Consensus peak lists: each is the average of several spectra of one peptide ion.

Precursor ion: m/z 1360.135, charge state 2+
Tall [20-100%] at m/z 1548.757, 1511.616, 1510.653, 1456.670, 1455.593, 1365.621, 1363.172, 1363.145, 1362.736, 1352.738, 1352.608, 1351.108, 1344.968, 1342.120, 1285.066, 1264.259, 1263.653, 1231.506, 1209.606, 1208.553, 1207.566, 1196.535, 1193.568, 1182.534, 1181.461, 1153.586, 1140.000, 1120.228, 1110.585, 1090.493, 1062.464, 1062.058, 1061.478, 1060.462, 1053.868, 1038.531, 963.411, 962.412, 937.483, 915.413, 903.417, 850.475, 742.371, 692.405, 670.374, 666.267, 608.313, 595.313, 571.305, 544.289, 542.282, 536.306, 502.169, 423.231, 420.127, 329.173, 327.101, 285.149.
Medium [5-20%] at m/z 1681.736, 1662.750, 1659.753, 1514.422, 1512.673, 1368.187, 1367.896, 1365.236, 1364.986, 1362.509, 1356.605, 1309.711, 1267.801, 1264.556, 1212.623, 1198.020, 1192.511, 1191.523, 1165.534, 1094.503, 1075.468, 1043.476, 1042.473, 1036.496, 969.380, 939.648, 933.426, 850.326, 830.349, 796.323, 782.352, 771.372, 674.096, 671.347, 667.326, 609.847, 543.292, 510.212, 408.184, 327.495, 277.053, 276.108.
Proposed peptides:
1. GTAVNVQC[+57.0215]MVFGN[+0.9840]MGNTSGTGVLFTR | 90%
2. GTAVNVQC[+57.0215]MVFGNMGN[+0.9840]TSGTGVLFTR | 10%
The peaks do not settle the modification site.
Chemical formula: C114H183N33O38S3
Calculated monoisotopic mass: 2718.2564 Da
Stretches of unproven order: G1-V4, N5-V6, M9-V10, N13-M14, G15-N16, G19-T20, G21-V22, F24-R26
Fragment matches (top candidate):
285.149,internal AVN
329.173,b4
420.127,internal QC[+57.0215]M
423.231,y3
536.306,y4
542.282,b6
543.292,b6 iso1
670.374,b7
692.405,y6
830.349,b8
850.475,y8
937.483,y9
1038.531,y10
1042.473,b10-18
1043.476,b10-17
1060.462,b10
1061.478,b10 iso1
1062.464,b10 iso2
1207.566,b11
1208.553,b11 iso1
1209.606,y12
1264.556,b12
1351.108,precursor-18^2
1362.509,b13-17
1510.653,b14
1512.673,y15
1659.753,y16
1681.736,b16

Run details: Origin (species): Zea mays. The technique used to fragment the peptides was CID.